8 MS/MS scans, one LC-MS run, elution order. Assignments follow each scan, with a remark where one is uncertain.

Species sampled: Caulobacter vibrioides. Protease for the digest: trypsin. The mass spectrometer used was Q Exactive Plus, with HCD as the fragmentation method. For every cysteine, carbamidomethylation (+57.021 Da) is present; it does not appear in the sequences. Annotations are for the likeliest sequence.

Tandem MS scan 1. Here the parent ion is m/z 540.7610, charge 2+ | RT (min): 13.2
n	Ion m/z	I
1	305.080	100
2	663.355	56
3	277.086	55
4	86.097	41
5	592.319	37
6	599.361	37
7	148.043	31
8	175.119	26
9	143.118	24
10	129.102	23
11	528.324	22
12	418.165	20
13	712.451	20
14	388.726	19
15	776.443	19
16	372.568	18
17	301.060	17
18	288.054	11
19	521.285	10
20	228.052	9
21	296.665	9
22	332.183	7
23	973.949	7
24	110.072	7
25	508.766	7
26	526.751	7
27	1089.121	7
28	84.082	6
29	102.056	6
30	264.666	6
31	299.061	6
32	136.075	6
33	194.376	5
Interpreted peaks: none made
Rank 1: no peptide assigned

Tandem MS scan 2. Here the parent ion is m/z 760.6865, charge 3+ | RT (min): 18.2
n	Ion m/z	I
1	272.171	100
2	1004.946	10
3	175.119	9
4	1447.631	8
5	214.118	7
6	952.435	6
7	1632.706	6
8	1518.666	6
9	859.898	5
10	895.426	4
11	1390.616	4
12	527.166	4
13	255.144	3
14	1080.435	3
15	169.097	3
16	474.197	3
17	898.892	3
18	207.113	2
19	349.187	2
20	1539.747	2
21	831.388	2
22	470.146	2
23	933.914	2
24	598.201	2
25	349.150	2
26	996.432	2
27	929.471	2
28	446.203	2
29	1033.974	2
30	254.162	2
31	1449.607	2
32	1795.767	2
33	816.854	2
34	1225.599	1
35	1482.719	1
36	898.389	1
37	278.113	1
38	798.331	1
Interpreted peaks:
y1: 175.12
y2: 272.17
y2-H2O: 254.16
y2-NH3: 255.14
int. YN: 278.11
Rank 1: GFPVYSDDM[Oxidation]TYNGLYGVLPR, 0.30

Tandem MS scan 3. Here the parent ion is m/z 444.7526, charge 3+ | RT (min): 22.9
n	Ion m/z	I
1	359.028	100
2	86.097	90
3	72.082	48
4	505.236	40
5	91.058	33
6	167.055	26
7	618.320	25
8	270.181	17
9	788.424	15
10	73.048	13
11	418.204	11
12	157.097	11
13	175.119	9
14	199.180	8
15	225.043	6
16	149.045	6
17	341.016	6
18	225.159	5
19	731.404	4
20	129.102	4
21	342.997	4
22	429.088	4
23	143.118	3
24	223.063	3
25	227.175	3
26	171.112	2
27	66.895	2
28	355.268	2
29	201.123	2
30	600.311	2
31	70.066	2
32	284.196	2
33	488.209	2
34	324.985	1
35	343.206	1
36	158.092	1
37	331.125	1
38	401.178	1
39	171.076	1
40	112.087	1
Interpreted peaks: none made
Rank 1: none found
Several fragments fit a peptide of similar m/z: VGLLSGGER, charge 2, m/z 444.25; its peaks: b2 157.10, y1 175.12, b3 270.18, y4 418.20, y5 505.24, y6 618.32, y7 731.40, y8 788.42

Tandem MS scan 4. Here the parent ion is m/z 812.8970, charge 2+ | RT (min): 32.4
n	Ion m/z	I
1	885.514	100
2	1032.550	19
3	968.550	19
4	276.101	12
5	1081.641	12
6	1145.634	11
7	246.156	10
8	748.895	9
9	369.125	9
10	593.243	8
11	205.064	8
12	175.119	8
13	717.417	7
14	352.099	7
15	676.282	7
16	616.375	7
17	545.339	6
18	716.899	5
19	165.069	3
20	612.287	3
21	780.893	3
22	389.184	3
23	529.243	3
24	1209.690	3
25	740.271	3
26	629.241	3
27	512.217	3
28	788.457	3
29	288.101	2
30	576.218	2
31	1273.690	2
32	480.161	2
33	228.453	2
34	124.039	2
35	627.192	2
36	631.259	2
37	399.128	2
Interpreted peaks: none made
Rank 1: unknown

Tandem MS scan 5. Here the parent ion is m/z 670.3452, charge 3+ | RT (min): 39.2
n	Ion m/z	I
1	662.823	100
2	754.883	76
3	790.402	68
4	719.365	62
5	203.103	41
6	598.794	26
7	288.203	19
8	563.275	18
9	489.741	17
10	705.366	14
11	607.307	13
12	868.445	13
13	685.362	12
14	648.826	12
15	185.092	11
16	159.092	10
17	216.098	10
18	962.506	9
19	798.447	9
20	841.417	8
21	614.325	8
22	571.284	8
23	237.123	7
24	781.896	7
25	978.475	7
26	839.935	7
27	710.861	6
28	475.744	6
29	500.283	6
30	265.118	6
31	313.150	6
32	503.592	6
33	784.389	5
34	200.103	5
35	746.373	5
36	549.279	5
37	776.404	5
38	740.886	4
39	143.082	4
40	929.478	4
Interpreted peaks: none made
Rank 1: no peptide assigned

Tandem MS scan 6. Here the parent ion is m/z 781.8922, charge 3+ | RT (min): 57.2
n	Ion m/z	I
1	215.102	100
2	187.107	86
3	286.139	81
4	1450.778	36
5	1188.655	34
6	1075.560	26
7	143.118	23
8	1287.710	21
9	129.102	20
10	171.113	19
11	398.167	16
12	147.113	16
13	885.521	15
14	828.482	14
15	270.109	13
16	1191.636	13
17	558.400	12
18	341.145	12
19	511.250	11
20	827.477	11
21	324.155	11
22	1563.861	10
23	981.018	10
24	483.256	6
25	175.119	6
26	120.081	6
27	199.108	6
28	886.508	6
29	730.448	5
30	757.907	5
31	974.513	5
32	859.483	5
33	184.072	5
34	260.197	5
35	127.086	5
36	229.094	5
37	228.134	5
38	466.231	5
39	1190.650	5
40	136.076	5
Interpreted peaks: none made
Rank 1: unassigned

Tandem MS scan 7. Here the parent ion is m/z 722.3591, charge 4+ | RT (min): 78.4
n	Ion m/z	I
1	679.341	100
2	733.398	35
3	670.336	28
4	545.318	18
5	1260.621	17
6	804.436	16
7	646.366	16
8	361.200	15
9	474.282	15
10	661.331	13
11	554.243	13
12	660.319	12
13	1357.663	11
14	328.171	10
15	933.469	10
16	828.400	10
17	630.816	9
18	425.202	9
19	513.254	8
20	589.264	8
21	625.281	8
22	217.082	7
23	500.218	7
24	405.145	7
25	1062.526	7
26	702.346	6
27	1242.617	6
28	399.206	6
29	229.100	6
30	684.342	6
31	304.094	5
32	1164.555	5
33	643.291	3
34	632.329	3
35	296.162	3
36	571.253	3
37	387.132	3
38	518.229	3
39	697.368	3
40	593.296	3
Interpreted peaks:
y2: 361.20
y3: 474.28
y4: 545.32
y5: 646.37
y6: 733.40
y7: 804.44
y8: 933.47
y9: 1062.53
y11: 1260.62
y11²⁺: 630.82
y12: 1357.66
y12²⁺: 679.34
b3: 304.09
b4: 405.15
b5: 518.23
b6: 589.26
b7: 702.35
y11-H2O: 1242.62
y12-H2O²⁺: 670.34
y15-NH3²⁺: 828.40
b4-H2O: 387.13
b5-H2O: 500.22
b6-H2O: 571.25
b7-H2O: 684.34
int. DT: 217.08
int. PM: 229.10
int. PPT: 296.16
int. PMV: 328.17
int. PMVA: 399.21
int. PPTE: 425.20
int. PPTEE: 554.24
int. PAPPTE: 593.30
int. PPTEEA: 625.28
int. PMVANF: 660.32
Rank 1: GMDTLALPMVANFPAPPTEEASTAIWR, 0.99

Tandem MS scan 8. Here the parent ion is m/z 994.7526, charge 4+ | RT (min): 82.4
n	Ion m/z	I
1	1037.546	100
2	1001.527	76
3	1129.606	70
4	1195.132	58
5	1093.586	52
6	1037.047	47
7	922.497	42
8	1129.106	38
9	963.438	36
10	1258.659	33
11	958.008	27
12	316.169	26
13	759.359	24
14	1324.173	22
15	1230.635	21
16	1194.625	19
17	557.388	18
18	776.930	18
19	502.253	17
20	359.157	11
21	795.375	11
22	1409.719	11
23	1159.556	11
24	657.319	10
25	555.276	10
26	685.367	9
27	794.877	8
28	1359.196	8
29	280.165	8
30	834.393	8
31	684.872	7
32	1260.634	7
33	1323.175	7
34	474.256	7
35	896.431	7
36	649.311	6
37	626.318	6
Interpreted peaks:
y4: 557.39
y12²⁺: 684.87
y14²⁺: 776.93
y16²⁺: 922.50
y17²⁺: 958.01
y18²⁺: 1001.53
y19²⁺: 1037.05
y20²⁺: 1093.59
y21²⁺: 1129.11
y22²⁺: 1194.63
y24²⁺: 1258.66
y25²⁺: 1323.18
b3: 316.17
b4: 502.25
b5: 649.31
b8: 834.39
b9: 963.44
b11: 1159.56
a4: 474.26
int. TAEG: 359.16
int. PVTAEG: 555.28
int. PQATDL: 626.32
y19²⁺ 13C: 1037.55
y21²⁺ 13C: 1129.61
Rank 1: MIAWFGGAEPVTAEGAMALASAYQAIGQNPQATDLIRR, 0.90